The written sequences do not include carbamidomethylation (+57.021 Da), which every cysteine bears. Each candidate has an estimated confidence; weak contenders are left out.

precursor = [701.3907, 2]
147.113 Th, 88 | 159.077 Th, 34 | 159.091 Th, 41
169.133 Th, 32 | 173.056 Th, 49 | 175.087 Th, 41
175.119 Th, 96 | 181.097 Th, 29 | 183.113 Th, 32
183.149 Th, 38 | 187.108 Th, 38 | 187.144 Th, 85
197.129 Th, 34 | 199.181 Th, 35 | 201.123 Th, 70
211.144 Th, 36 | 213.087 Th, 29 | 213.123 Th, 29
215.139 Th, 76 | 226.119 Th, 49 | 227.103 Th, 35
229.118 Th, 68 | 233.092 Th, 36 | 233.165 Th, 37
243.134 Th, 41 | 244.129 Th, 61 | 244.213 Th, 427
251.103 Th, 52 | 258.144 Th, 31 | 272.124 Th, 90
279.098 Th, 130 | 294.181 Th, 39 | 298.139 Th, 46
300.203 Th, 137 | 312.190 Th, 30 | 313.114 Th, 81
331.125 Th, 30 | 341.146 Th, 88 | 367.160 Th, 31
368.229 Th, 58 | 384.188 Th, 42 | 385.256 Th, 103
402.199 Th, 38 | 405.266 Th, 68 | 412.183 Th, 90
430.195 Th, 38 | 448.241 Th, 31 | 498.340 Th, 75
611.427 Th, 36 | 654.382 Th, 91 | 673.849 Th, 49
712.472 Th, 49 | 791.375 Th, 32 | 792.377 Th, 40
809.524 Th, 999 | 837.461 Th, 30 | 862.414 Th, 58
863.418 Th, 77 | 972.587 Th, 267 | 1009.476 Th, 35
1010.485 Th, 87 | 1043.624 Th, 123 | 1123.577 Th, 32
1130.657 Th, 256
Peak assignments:
| m/z | ion |
|---|---|
| 175.12 | y(1) +R |
| 385.26 | y(3) +PI |
| 498.34 | y(4) +L |
| 611.43 | y(5) +I |
| 712.47 | y(6) +T |
| 809.52 | y(7) +P |
| 405.27 | y(7)++ |
| 972.59 | y(8) +Y |
| 1043.62 | y(9) +A |
| 1130.66 | y(10) +S |
| 173.06 | b(2) +DG |
| 272.12 | b(3) +V |
| 430.20 | b(5) +SA |
| 368.23 | y(3)-NH3 |
| 341.15 | b(4)-H2O |
| 412.18 | b(5)-H2O |
| 244.13 | a(3) |
| 402.20 | a(5) |
| 159.08 | SA internal |
| 183.15 | LP-CO internal |
| 187.11 | VS internal |
| 187.14 | TI-CO internal |
| 197.13 | TI-H2O internal |
| 211.14 | LP internal |
| 215.14 | TI internal |
| 258.14 | VSA internal |
| 294.18 | PTI-H2O internal |
| 312.19 | PTI internal |
Putative peptide: DGVSAYPTILPIR - 99%
Precursor error: +0.3 ppm; Share of listed intensity explained: 58%; Observed mass: 1400.767 Da

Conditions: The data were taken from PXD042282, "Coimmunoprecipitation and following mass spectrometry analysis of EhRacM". The sample originates from Entamoeba histolytica HM-1:IMSS. Sample conditions: strain: HM-1:IMSS; material: trophozoites; genotype: empty vector (pEhEx-HA mock); treatment: DSP crosslinking; medium: BIS medium; extract: anti-HA co-immunoprecipitation eluate. Enzyme: trypsin. The measurements were made on Orbitrap Fusion Lumos.